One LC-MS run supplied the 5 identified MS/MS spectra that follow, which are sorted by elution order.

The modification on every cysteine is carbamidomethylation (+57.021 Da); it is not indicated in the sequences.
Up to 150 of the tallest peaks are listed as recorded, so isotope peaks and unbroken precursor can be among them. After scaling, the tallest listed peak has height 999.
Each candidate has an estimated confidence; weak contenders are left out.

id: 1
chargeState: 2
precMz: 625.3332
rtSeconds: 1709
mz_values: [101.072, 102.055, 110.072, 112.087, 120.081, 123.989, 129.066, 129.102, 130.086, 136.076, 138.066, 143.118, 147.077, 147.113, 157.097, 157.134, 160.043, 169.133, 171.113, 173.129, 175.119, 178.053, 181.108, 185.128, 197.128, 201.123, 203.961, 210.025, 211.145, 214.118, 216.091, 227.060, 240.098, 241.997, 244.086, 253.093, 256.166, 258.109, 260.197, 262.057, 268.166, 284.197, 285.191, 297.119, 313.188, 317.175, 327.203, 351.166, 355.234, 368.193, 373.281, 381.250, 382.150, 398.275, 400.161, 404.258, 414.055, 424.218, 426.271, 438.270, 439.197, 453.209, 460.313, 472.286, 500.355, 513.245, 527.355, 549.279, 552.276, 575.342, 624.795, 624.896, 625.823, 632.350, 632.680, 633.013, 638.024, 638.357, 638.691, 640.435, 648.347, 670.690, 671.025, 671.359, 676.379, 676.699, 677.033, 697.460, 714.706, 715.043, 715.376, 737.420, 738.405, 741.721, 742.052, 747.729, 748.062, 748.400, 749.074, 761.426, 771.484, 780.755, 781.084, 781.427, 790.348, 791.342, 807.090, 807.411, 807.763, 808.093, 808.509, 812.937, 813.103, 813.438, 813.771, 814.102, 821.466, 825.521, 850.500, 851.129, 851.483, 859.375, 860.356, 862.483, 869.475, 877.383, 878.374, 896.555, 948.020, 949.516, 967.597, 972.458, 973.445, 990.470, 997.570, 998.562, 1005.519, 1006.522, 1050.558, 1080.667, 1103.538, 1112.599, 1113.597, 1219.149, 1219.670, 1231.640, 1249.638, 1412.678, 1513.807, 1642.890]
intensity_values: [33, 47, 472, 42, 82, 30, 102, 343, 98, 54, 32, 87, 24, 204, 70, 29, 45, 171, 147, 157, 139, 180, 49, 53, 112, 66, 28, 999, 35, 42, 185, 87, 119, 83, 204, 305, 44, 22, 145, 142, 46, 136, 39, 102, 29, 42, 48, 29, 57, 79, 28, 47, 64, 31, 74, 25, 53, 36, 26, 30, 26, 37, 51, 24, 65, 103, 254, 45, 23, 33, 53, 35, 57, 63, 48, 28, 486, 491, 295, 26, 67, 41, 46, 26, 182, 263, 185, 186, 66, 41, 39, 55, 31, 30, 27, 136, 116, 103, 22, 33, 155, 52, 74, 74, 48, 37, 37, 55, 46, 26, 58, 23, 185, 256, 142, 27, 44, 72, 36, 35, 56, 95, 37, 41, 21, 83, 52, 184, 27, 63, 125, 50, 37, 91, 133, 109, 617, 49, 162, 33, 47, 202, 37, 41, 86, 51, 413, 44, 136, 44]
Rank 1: HDFLYNSLLK, probability 99%
Mods: none
Formula: C59H88N14O16
Calculated monoisotopic mass: 1248.6503 Da
Measured neutral mass: 1248.652 Da
Peak assignments:
147.113 y1
260.197 y2
373.281 y3
460.313 y4
737.420 y6
850.500 y7
997.570 y8
1112.599 y9
253.093 b2
400.161 b3
513.245 b4
790.348 b6
877.383 b7
439.197 b7^2+
990.470 b8
552.276 b9^2+
129.102 y1-H2O
130.086 y1-NH3
382.150 b3-H2O
859.375 b7-H2O
860.356 b7-NH3
972.458 b8-H2O
973.445 b8-NH3
110.072 imm H
120.081 imm F
136.076 imm Y
1113.597 y9 iso1

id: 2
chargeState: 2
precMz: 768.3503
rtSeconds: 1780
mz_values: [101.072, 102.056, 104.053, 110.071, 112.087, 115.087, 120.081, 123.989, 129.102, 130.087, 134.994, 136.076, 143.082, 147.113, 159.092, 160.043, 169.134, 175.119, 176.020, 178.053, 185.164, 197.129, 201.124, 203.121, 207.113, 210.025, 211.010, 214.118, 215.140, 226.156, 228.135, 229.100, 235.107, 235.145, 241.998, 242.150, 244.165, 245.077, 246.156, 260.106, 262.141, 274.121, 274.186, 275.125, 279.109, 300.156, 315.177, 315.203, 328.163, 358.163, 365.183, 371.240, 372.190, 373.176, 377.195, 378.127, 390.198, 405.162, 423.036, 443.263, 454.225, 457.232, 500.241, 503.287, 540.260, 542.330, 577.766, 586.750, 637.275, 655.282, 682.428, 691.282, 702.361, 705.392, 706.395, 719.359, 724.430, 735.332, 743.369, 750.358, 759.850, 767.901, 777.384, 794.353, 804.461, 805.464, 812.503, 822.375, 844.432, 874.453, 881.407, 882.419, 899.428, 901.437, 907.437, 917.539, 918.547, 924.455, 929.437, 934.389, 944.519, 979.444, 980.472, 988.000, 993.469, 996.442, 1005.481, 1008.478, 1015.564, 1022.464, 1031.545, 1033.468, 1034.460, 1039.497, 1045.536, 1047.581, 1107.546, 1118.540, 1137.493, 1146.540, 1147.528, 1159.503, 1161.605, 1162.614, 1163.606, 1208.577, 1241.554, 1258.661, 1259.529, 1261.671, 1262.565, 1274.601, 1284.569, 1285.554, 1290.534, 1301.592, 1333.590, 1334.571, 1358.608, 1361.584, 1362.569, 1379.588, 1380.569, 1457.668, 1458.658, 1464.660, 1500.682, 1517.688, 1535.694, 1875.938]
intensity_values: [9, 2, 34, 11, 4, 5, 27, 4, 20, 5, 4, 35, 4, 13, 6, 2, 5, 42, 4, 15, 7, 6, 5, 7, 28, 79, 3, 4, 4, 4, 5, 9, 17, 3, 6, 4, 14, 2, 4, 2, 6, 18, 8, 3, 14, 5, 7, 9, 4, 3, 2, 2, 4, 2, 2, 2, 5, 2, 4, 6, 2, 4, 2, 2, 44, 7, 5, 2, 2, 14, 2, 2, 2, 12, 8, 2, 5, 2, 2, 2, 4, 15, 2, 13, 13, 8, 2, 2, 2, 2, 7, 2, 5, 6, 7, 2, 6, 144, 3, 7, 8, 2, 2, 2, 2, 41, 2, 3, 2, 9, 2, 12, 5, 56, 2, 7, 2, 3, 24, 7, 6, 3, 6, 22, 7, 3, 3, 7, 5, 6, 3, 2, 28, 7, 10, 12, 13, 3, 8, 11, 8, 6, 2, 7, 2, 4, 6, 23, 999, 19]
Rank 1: AYFDDLRDYMAR, probability 99%
Mods: none
Formula: C68H98N18O21S
Calculated monoisotopic mass: 1534.6875 Da
Measured neutral mass: 1534.686 Da
Peak assignments:
175.119 y1
246.156 y2
377.195 y3
540.260 y4
655.282 y5
1039.497 y8
577.766 y9^2+
1301.592 y10
1464.660 y11
235.107 b2
881.407 b7
996.442 b8
1159.503 b9
1290.534 b10
1361.584 b11
637.275 y5-H2O
794.353 y6-NH3
907.437 y7-NH3
454.225 y7-NH3^2+
1022.464 y8-NH3
1137.493 y9-NH3
1284.569 y10-NH3
207.113 a2
1333.590 a11
1535.694 p
378.127 internal-FDD
104.053 imm M
112.087 imm R-NH3
120.081 imm F
136.076 imm Y

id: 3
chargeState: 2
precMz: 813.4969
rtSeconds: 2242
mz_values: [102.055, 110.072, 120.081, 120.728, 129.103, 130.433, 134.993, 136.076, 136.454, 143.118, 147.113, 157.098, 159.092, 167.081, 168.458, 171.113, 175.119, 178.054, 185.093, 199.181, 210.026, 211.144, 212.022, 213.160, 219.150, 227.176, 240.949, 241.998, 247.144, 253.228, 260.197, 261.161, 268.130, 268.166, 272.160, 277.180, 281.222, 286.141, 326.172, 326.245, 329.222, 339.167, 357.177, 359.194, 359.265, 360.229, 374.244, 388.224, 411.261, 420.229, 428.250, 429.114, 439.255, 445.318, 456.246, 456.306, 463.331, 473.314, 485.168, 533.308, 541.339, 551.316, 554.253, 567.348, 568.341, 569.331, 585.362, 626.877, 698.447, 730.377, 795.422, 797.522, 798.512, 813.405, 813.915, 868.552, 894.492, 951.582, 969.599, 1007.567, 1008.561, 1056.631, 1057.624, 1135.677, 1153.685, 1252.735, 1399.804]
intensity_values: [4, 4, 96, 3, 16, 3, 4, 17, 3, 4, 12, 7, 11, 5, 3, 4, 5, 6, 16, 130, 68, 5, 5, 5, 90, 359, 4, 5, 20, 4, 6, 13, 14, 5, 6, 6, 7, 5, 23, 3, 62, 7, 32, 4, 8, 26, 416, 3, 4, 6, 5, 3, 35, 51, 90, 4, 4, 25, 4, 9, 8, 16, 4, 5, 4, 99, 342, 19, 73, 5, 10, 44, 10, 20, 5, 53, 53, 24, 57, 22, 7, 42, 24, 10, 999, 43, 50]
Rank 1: LIFVPSTAVIPEVIK, probability 99%
Mods: none
Formula: C79H132N16O20
Calculated monoisotopic mass: 1624.9804 Da
Measured neutral mass: 1624.979 Da
Peak assignments:
147.113 y1
260.197 y2
359.265 y3
585.362 y5
698.447 y6
797.522 y7
868.552 y8
969.599 y9
1056.631 y10
1153.685 y11
626.877 y12^2+
227.176 b2
374.244 b3
473.314 b4
129.103 y1-H2O
567.348 y5-H2O
568.341 y5-NH3
951.582 y9-H2O
1135.677 y11-H2O
199.181 a2
445.318 a4
143.118 internal-AV-CO
157.098 internal-PS-CO
167.081 internal-PS-H2O
171.113 internal-AV
185.093 internal-PS
211.144 internal-IP
213.160 internal-VI
219.150 internal-FV-CO
247.144 internal-FV
261.161 internal-IF
268.130 internal-PST-H2O
272.160 internal-TAV
286.141 internal-PST
326.172 internal-PEV
357.177 internal-PSTA
359.194 internal-STAV
360.229 internal-IFV
439.255 internal-VIPE
456.246 internal-PSTAV
569.331 internal-PSTAVI
102.055 imm E
120.081 imm F

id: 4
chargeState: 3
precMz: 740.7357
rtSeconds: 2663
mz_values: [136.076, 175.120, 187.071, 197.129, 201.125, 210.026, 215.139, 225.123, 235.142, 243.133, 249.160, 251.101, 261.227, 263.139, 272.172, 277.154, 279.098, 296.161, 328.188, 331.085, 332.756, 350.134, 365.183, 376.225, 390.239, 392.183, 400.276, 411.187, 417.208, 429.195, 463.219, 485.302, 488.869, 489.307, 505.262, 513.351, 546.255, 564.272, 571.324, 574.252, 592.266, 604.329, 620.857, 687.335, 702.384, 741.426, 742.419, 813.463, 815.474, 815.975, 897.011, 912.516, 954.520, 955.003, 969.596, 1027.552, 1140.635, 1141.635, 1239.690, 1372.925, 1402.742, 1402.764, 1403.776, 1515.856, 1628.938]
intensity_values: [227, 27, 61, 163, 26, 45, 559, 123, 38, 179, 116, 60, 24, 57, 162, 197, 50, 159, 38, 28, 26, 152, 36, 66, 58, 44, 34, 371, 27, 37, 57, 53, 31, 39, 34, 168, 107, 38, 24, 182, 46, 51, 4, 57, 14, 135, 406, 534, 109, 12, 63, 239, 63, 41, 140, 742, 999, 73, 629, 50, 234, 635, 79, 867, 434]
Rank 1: ELADYIIYVIDVAGGDKIPR, probability 99%
Mods: none
Formula: C102H162N24O31
Calculated monoisotopic mass: 2219.1838 Da
Measured neutral mass: 2219.185 Da
Peak assignments:
175.120 y1
272.172 y2
513.351 y4
742.419 y7
813.463 y8
912.516 y9
1027.552 y10
1140.635 y11
1239.690 y12
1402.764 y13
1515.856 y14
1628.938 y15
243.133 b2
429.195 b4
592.266 b5
225.123 b2-H2O
296.161 b3-H2O
411.187 b4-H2O
574.252 b5-H2O
687.335 b6-H2O
215.139 a2
187.071 internal-AD
235.142 internal-YV-CO
249.160 internal-YI-CO
251.101 internal-DY-CO
263.139 internal-YV
277.154 internal-YI
279.098 internal-DY
328.188 internal-VID
350.134 internal-ADY
376.225 internal-IYV
390.239 internal-YII
392.183 internal-DYI
463.219 internal-LADY
489.307 internal-IIYV
505.262 internal-DYII
136.076 imm Y
1141.635 y11 iso1
1403.776 y13 iso1

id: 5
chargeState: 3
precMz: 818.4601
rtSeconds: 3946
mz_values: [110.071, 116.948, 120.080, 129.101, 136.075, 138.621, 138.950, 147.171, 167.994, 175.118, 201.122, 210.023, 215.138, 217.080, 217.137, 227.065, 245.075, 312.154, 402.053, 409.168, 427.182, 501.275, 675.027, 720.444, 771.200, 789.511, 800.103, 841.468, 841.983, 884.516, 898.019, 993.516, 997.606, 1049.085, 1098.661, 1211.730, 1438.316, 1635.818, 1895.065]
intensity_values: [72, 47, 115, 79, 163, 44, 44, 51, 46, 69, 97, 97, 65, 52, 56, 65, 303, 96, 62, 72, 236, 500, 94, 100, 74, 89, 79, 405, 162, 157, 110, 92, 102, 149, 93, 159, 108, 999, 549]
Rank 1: EDISLTIQDNILTLAALKPQTR, probability 90%
Mods: none
Formula: C107H185N29O36
Calculated monoisotopic mass: 2452.3537 Da
Measured neutral mass: 2452.358 Da
Peak assignments:
175.118 y1
501.275 y4
884.516 y8
997.606 y9
1098.661 y10
1211.730 y11
841.468 y15^2+
898.019 y16^2+
245.075 b2
227.065 b2-H2O
427.182 b4-H2O
217.080 a2

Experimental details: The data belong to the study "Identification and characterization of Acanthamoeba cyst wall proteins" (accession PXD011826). Taxon: Acanthamoeba castellanii str. Neff. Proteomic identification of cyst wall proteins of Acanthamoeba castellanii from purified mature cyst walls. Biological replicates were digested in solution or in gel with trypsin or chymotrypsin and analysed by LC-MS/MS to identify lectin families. Conditions of this sample: strain: Neff; material: purified mature cyst walls. The enzyme used for digestion was trypsin.